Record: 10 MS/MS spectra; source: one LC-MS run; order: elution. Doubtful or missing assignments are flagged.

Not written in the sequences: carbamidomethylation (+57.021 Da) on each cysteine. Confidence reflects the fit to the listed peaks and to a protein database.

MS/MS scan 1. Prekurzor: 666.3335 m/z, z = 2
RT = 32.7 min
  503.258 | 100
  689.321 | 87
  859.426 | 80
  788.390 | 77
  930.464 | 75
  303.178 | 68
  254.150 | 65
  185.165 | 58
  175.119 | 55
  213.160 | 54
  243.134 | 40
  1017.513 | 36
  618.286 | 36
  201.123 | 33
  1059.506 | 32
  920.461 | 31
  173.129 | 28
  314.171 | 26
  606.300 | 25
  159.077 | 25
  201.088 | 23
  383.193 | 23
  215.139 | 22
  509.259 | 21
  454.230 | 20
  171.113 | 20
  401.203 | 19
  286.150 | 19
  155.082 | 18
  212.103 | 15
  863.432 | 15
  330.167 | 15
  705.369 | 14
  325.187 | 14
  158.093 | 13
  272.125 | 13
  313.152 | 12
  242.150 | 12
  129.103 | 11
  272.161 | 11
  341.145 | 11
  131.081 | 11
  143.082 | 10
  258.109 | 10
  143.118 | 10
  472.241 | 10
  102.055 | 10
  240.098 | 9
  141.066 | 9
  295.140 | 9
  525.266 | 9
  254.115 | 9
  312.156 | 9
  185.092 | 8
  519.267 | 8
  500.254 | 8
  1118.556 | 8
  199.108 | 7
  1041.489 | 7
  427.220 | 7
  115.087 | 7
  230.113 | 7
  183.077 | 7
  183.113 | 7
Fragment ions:
- 503.258: y4
- 689.321: y6
- 859.426: y8
- 788.390: y7
- 930.464: y9
- 303.178: y2
- 254.150: b3-H2O
- 175.119: y1
- 243.134: internal-LE
- 618.286: y5
- 201.123: internal-SL
- 1059.506: y10
- 173.129: internal-SL-CO
- 314.171: internal-LEA
- 159.077: b2
- 201.088: internal-EA
- 383.193: b4-H2O
- 215.139: internal-LE-CO
- 454.230: b5-H2O
- 171.113: internal-AV
- 401.203: b4
- 286.150: y2-NH3
- 330.167: internal-SLE
- 158.093: y1-NH3
- 272.125: internal-EAA
- 242.150: internal-AAV
- 272.161: b3
- 131.081: a2
- 143.082: internal-AA
- 258.109: internal-EQ
- 143.118: internal-AV-CO
- 472.241: b5
- 102.055: imm. E
- 240.098: internal-EQ-H2O
- 141.066: b2-H2O
- 525.266: b6-H2O
- 254.115: internal-EAA-H2O
- 312.156: internal-SLE-H2O
- 1041.489: y10-H2O
- 115.087: internal-AA-CO
- 230.113: internal-EQ-CO
- 183.077: internal-EA-H2O
- 183.113: internal-SL-H2O
Hits:
1. ASLEAAVADAEQR picked at isotope +1: 99%
Theoretical neutral mass: 1329.6525 Da
Share of listed intensity explained: 75%
Source protein: Keratin, type II cytoskeletal 8 (KRT8, A0ABI8AMH6)
Species: Felis catus
Observed mass: 1330.652 Da (M+1 peak)
Residues whose order the peaks leave open: A1-S2, A10-E11

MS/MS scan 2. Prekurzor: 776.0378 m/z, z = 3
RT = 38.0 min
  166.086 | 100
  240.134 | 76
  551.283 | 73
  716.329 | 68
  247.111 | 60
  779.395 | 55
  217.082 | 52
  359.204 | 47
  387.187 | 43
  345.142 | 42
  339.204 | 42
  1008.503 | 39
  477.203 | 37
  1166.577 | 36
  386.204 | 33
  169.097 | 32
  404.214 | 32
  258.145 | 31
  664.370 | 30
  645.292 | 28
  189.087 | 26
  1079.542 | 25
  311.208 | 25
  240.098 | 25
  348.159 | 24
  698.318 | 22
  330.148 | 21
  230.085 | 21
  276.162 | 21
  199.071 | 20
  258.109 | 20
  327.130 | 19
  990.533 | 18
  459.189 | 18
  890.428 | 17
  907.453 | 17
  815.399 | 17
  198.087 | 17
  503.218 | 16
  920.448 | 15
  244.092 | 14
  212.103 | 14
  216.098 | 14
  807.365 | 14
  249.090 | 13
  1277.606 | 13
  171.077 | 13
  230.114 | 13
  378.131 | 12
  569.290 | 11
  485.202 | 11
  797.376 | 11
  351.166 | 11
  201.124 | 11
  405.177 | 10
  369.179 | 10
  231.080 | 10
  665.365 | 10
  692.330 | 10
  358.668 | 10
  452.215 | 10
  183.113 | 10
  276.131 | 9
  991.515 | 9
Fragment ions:
- 240.134: internal-PAA
- 551.283: y4
- 716.329: b7
- 247.111: b2
- 779.395: y6
- 217.082: internal-SE
- 387.187: y3-NH3
- 345.142: internal-SEQ
- 339.204: internal-PAAV
- 1008.503: y8
- 477.203: b4
- 1166.577: y10
- 386.204: y3-H2O
- 169.097: internal-PA
- 404.214: y3
- 258.145: y2-H2O
- 664.370: y5
- 645.292: b6
- 189.087: internal-SE-CO
- 1079.542: y9
- 240.098: internal-EQ-H2O
- 348.159: b3
- 698.318: b7-H2O
- 330.148: b3-H2O
- 199.071: internal-SE-H2O
- 258.109: internal-EQ
- 327.130: internal-SEQ-H2O
- 459.189: b4-H2O
- 890.428: y7-NH3
- 907.453: y7
- 815.399: b8
- 198.087: internal-QS-H2O
- 244.092: internal-QD
- 212.103: internal-TQ-H2O
- 216.098: internal-QS
- 249.090: internal-M[Oxidation]T
- 1277.606: y11-NH3
- 230.114: internal-TQ
- 378.131: internal-M[Oxidation]TE
- 405.177: internal-FQE
- 369.179: internal-EPAA
- 231.080: internal-M[Oxidation]T-H2O
- 183.113: b2-CH4SO
Hits:
1. VM[Oxidation]TEPAAVSEQSATQDLFQEK picked at isotope +1: 95%
Theoretical neutral mass: 2324.0842 Da
Share of listed intensity explained: 75%
Source protein: Microtubule-associated protein (MAP2, A0ABI7YUH5)
Species: Felis catus
Observed mass: 2325.092 Da (M+1 peak)
Residues whose order the peaks leave open: V1-M2, P5-A6, S9-Q11, Q19-K21

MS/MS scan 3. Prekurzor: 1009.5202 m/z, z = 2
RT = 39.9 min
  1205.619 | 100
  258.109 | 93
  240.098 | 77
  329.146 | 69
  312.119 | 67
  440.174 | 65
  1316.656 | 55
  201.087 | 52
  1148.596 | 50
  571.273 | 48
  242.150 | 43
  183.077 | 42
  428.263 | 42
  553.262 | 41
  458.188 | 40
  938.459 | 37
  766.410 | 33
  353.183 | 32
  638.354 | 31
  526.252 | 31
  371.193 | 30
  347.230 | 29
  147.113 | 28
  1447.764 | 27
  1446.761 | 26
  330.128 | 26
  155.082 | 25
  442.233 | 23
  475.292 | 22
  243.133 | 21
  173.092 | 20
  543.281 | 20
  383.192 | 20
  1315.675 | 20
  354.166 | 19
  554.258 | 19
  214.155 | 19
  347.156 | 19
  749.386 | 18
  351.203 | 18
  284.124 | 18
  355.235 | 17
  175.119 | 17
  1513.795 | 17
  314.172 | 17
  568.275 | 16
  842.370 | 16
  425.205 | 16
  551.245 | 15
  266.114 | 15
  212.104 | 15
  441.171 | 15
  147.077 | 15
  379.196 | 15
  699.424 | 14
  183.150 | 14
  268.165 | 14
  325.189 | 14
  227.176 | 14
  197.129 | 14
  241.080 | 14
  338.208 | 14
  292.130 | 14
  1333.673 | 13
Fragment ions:
- 1205.619: y11
- 258.109: internal-EQ
- 240.098: internal-EQ-H2O
- 329.146: internal-AEQ
- 312.119: b3-H2O
- 440.174: b4-H2O
- 1316.656: y12-NH3
- 201.087: b2
- 1148.596: y10
- 571.273: b5
- 242.150: internal-QL
- 183.077: b2-H2O
- 553.262: b5-H2O
- 458.188: b4
- 938.459: y8
- 766.410: y6
- 353.183: internal-EQL-H2O
- 638.354: y5
- 371.193: internal-EQL
- 347.230: y3
- 147.113: y1
- 1447.764: y13 M+1
- 1446.761: y13
- 330.128: b3
- 155.082: internal-GP
- 442.233: internal-AEQL
- 475.292: y4
- 173.092: a2
- 543.281: a5
- 383.192: internal-PLGD
- 1315.675: y12-H2O
- 214.155: internal-QL-CO
- 749.386: y6-NH3
- 355.235: internal-QLL
- 268.165: internal-GPL
- 325.189: internal-GPLG
- 227.176: internal-LL
- 292.130: internal-QY
- 1333.673: y12
Hits:
1. EAEQLLQGPLGDQYQTVK picked at isotope +1: 99%
Theoretical neutral mass: 2016.0164 Da
Share of listed intensity explained: 76%
Source protein: Laminin subunit beta 2 (LAMB2, A0ABI8ASV9)
Species: Felis catus
Observed mass: 2017.026 Da (M+1 peak)
Residues whose order the peaks leave open: E1-A2, P9-L10, G11-D12, T16-V17

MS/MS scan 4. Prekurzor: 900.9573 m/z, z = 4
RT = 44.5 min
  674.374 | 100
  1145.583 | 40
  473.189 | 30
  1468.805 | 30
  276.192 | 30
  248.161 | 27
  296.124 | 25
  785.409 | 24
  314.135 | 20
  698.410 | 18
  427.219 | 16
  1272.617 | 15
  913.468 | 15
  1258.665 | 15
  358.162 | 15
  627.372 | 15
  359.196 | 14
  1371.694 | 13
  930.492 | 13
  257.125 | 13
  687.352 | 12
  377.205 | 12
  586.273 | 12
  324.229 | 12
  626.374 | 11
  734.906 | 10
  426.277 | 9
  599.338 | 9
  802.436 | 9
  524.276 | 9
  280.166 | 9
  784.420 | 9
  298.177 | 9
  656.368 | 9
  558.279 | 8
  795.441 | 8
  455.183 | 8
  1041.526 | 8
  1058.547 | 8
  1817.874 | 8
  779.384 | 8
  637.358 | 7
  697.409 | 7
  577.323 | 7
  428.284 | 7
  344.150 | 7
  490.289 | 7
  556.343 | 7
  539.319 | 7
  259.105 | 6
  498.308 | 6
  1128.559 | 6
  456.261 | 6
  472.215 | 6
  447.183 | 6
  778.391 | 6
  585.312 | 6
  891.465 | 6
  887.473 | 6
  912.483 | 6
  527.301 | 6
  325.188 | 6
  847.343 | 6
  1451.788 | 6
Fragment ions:
- 674.374: y6
- 1145.583: y10
- 473.189: b4
- 1468.805: y13
- 248.161: y2
- 296.124: internal-PSE-H2O
- 785.409: y7-NH3
- 314.135: internal-PSE
- 427.219: internal-SEPL
- 1272.617: b12
- 913.468: y8-NH3
- 1258.665: y11
- 358.162: b3
- 359.196: y3-H2O
- 1371.694: b13
- 930.492: y8
- 257.125: internal-QQ
- 377.205: y3
- 586.273: b5
- 324.229: internal-PLL
- 734.906: y13 2+
- 802.436: y7
- 524.276: internal-PSEPL
- 280.166: internal-PTV-H2O
- 784.420: y7-H2O
- 298.177: internal-PTV
- 656.368: y6-H2O
- 558.279: a5
- 455.183: b4-H2O
- 1041.526: y9-NH3
- 1058.547: y9
- 1817.874: b18
- 637.358: internal-PSEPLL
- 577.323: y5
- 490.289: y4
- 539.319: internal-PLLSQ
- 259.105: internal-SGN
- 1128.559: y10-NH3
- 472.215: internal-SQQQ
- 891.465: y16 2+
- 912.483: y8-H2O
- 1451.788: y13-NH3
Hits:
1. DLEDLGGM[Oxidation]KPTVVTSSGNPSEPLLSQQQPSLETK picked at isotope +2: 85%
2. DLEDLGGMKP[Oxidation]TVVTSSGNPSEPLLSQQQPSLETK picked at isotope +2: 5%
3. DLEDLGGM[Oxidation]KPTVVTSSGN[Deamidated]PSEPLLSQQQPSLETK picked at isotope +1: 5%
Theoretical neutral mass: 3597.7720 Da
Share of listed intensity explained: 76%
Source protein: Anion exchange protein (SLC4A1, A0ABI7ZBZ1)
Species: Felis catus
Observed mass: 3599.800 Da (M+2 peak)
Residues whose order the peaks leave open: D1-E3, G6-V12, T14-N18, P19-E21, P22-L23, T33-K34

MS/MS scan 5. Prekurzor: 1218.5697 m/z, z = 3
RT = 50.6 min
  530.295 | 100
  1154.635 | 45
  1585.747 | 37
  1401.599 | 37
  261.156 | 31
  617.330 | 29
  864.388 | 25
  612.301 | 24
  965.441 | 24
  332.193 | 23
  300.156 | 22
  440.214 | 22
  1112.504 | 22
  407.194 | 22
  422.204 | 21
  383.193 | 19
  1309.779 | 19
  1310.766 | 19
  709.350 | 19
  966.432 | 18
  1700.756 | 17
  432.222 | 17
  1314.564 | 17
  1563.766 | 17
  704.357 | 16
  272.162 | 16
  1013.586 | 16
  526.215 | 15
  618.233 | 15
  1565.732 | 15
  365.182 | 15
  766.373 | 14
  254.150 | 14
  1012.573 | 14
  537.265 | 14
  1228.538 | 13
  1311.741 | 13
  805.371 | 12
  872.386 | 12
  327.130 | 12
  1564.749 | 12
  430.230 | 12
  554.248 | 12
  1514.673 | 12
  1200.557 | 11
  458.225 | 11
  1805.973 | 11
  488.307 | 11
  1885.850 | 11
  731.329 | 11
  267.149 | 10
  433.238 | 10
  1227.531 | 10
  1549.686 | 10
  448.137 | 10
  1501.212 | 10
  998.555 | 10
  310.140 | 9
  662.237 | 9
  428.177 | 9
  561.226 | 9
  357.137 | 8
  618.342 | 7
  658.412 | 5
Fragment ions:
- 530.295: y6
- 1401.599: y14
- 261.156: y3
- 617.330: y7
- 864.388: y9
- 612.301: internal-PPDSSK
- 965.441: y10
- 332.193: y4
- 300.156: b3
- 440.214: b5-H2O
- 1112.504: y11
- 407.194: internal-PPPD
- 383.193: b4-H2O
- 1700.756: y17
- 1314.564: y13
- 704.357: y8
- 272.162: a3
- 537.265: b6-H2O
- 1228.538: y12 M+1
- 430.230: a5
- 1514.673: y15
- 458.225: b5
- 433.238: y5
- 1227.531: y12
- 310.140: internal-PPD
Hits:
1. EGITGPPPDSSKPM[Oxidation]GPSDAIDALSSDFTCSSPTAGGK picked at isotope +3: 65%
2. EGITGPPPDSSKP[Oxidation]MGPSDAIDALSSDFTCSSPTAGGK picked at isotope +3: 15%
3. EGITGPPPDSSKPMGP[Oxidation]SDAIDALSSDFTCSSPTAGGK picked at isotope +3: 15%
Positional isomers that this scan does not fully resolve.
Source protein: Calpastatin (CAST, A0ABI7WUM1)
Species: Felis catus
Observed mass: 3652.687 Da (M+3 peak)

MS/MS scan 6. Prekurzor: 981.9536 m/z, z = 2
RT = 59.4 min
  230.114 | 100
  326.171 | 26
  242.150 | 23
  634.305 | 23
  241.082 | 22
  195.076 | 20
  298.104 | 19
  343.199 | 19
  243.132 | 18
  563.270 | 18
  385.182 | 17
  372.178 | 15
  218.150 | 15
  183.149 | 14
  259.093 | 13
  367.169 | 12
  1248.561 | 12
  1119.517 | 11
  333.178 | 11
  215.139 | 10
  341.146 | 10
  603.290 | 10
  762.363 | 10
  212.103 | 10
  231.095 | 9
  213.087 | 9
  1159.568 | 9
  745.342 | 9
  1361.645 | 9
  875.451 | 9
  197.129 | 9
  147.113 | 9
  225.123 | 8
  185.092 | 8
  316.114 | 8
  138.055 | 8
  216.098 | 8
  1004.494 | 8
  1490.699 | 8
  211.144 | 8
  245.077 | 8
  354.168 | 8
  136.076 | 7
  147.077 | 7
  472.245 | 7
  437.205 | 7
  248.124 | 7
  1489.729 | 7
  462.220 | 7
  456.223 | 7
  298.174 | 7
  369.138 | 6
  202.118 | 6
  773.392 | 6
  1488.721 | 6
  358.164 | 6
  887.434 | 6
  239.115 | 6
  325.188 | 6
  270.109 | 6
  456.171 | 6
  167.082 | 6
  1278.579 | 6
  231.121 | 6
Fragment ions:
- 230.114: y2-H2O
- 326.171: internal-PLD
- 241.082: b2-H2O
- 298.104: b3-H2O
- 385.182: y3
- 259.093: b2
- 367.169: y3-H2O
- 603.290: y5
- 231.095: a2
- 316.114: b3
- 216.098: internal-GAS
- 147.077: y1
- 248.124: y2
- 1489.729: y13 M+1
- 456.223: y4
- 298.174: internal-SPL
- 369.138: b4-H2O
- 773.392: y7
- 1488.721: y13
- 887.434: y8
- 456.171: b5-H2O
- 1278.579: y11
Hits:
1. EEGASPLDFENGLFAHTQ picked at isotope +1: 99%
Theoretical neutral mass: 1960.8803 Da
Share of listed intensity explained: 42%
Source protein: Vesicle-fusing ATPase (NSF, A0ABI7Y218)
Species: Felis catus
Observed mass: 1961.893 Da (M+1 peak)
Residues whose order the peaks leave open: A4-S5, P6-L7, D8-E10, G12-L13

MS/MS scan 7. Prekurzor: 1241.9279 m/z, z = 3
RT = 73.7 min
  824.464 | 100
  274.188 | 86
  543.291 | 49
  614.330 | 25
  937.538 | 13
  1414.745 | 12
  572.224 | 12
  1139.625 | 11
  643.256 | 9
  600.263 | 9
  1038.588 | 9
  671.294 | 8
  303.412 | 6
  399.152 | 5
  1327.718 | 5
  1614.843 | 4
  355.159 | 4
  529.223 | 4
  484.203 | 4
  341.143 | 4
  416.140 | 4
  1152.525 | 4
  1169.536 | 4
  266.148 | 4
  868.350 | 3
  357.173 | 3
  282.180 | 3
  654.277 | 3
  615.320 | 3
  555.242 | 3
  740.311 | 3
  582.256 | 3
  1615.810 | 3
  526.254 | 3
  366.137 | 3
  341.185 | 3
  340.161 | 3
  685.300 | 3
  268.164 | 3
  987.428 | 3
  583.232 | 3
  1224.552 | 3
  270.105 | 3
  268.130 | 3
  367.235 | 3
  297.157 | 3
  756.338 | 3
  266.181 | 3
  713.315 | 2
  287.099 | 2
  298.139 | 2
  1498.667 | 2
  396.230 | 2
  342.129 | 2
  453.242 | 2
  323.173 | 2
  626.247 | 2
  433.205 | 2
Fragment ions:
- 824.464: y8
- 274.188: y2
- 543.291: y5
- 614.330: y6
- 937.538: y9
- 1414.745: y14
- 1139.625: y11
- 600.263: b6
- 1038.588: y10
- 671.294: b7
- 399.152: internal-DPEG
- 1327.718: y13
- 1614.843: y16
- 529.223: b5
- 341.143: internal-APGD
- 416.140: b4
- 1169.536: b12-H2O
- 357.173: internal-NEL
- 282.180: internal-PLA
- 654.277: b7-NH3
- 740.311: b8-H2O
- 582.256: b6-H2O
- 526.254: y5-NH3
- 987.428: b10
- 583.232: b6-NH3
- 270.105: internal-PGD
- 287.099: b3
- 342.129: internal-DPE
Hits:
1. N[Deamidated]GNELAASQTTVDPEGDSASYSISSTTTLPLAPGDVR picked at isotope +1: 65%
2. NGN[Deamidated]ELAASQTTVDPEGDSASYSISSTTTLPLAPGDVR picked at isotope +1: 25%
Source protein: Ig-like domain-containing protein (SIRPA, A0ABI8ALJ4)
Species: Felis catus
Observed mass: 3722.762 Da (M+1 peak)

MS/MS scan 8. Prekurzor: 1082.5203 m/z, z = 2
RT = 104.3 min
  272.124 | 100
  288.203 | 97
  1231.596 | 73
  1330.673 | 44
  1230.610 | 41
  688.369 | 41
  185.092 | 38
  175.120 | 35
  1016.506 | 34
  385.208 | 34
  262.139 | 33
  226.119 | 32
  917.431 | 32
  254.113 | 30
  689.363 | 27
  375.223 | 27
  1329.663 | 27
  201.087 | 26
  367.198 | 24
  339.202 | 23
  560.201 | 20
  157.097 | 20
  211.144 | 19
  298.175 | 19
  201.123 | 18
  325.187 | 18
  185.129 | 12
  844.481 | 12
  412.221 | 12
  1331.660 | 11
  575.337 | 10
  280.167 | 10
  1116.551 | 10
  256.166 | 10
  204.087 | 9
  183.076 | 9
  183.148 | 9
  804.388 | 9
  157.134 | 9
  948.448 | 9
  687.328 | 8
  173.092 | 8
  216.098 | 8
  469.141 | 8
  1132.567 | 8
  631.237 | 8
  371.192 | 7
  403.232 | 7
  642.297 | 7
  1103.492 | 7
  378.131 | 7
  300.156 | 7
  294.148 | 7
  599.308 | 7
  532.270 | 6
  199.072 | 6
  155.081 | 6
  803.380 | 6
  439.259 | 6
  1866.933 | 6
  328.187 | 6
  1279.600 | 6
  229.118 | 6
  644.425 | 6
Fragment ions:
- 185.092: b2
- 262.139: y2
- 375.223: y3
- 157.097: a2
- 298.175: b3
- 412.221: b4
- 575.337: y5
- 280.167: b3-H2O
- 948.448: y8
- 1132.567: y10
- 1279.600: y11
Hits:
1. SPLNTEELM[Oxidation]AIEDESILDK picked at isotope +1: 80%
2. SPLN[Deamidated]TEELM[Oxidation]AIEDESILDK: 15%
Deamidation and a 13C precursor both add about 1 Da.
Source protein: Calponin-homology (CH) domain-containing protein (SMTN, A0ABI7ZSC8)
Species: Felis catus
Observed mass: 2163.026 Da (M+1 peak)

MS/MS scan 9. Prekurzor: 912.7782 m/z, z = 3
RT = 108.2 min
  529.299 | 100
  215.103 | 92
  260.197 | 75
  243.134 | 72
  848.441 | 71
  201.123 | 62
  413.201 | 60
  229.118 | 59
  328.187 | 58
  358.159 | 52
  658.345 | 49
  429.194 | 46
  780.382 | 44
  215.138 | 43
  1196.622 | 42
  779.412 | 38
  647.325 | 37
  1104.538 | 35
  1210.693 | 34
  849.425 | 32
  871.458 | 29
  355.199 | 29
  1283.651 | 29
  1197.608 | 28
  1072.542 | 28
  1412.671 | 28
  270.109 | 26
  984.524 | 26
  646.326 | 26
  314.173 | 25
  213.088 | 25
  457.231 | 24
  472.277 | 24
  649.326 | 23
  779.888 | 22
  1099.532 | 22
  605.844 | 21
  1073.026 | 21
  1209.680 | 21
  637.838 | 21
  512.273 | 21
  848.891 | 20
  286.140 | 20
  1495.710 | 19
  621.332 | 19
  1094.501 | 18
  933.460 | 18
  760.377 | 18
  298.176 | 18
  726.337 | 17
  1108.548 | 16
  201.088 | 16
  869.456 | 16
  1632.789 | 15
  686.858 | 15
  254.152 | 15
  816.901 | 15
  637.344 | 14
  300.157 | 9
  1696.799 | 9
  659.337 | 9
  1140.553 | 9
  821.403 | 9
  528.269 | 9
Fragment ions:
- 529.299: y5
- 215.103: b2
- 260.197: y2
- 413.201: internal-PSLD
- 328.187: b3
- 358.159: internal-DLE
- 658.345: y6
- 780.382: y14 2+
- 1196.622: y11
- 1104.538: y20 2+
- 871.458: y8
- 1283.651: y12
- 1412.671: y13
- 270.109: internal-GPD
- 984.524: y9
- 314.173: internal-LEA
- 457.231: b4
- 472.277: y4
- 512.273: y5-NH3
- 848.891: y15 2+
- 286.140: internal-VEG
- 298.176: internal-PSL
- 1632.789: y15-CH4SO
- 816.901: y15-CH4SO 2+
- 1696.799: y15
- 528.269: b5
Hits:
1. VDLEAPSLDVHM[Oxidation]ESPDINVEGPDIK picked at isotope +1: 98%
Theoretical neutral mass: 2734.3007 Da
Share of listed intensity explained: 48%
Source protein: AHNAK nucleoprotein (AHNAK, A0ABI8ARF9)
Species: Felis catus
Observed mass: 2735.313 Da (M+1 peak)
Residues whose order the peaks leave open: V1-D2, P6-V10, P15-D16, N18-V19, P22-D23, I24-K25

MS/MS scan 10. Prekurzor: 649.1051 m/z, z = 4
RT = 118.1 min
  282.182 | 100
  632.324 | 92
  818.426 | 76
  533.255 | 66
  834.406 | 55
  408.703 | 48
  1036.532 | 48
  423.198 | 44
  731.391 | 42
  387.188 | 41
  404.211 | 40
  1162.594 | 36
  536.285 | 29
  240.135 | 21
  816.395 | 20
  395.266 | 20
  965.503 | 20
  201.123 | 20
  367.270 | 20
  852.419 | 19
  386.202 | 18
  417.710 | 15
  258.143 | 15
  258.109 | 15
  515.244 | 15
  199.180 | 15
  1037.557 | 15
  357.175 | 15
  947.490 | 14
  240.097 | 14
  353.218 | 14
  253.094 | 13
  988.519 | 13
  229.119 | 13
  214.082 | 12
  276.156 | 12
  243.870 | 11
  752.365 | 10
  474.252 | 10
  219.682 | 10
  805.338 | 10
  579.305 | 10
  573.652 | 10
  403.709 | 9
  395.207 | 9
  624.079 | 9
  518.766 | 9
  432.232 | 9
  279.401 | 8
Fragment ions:
- 282.182: internal-IAP
- 632.324: y5
- 818.426: y7
- 533.255: y4
- 834.406: b8-H2O
- 1036.532: b10
- 423.198: b4
- 731.391: y6
- 387.188: y3-NH3
- 404.211: y3
- 1162.594: y11
- 536.285: b5
- 240.135: internal-APA
- 395.266: internal-PALI
- 965.503: b9
- 201.123: internal-IS
- 852.419: b8
- 386.202: y3-H2O
- 417.710: b8-H2O 2+
- 258.143: a3
- 258.109: internal-EQ
- 515.244: y4-H2O
- 357.175: internal-VEQ
- 947.490: b9-H2O
- 240.097: internal-EQ-H2O
- 353.218: internal-IAPA
- 253.094: internal-DH
- 988.519: y9
- 229.119: internal-VE
- 276.156: y2
- 474.252: b9-H2O 2+
- 518.766: b10 2+
Hits:
1. AVDHINTTIAPALISSGLSVVEQEK picked at isotope +1: 99%
Theoretical neutral mass: 2591.3806 Da
Share of listed intensity explained: 81%
Source protein: phosphopyruvate hydratase (ENO2, A0ABI7YLD6)
Species: Felis catus
Observed mass: 2592.391 Da (M+1 peak)
Residues whose order the peaks leave open: A1-H4, N6-T8, P11-I14, G17-L18, E24-K25

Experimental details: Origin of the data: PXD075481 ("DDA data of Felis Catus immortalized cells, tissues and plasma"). Sample species: Felis catus. Sample details: material: brain tissue; health: healthy. Proteolytic enzyme: trypsin. The instrument was Q Exactive HF, and the fragmentation method was HCD.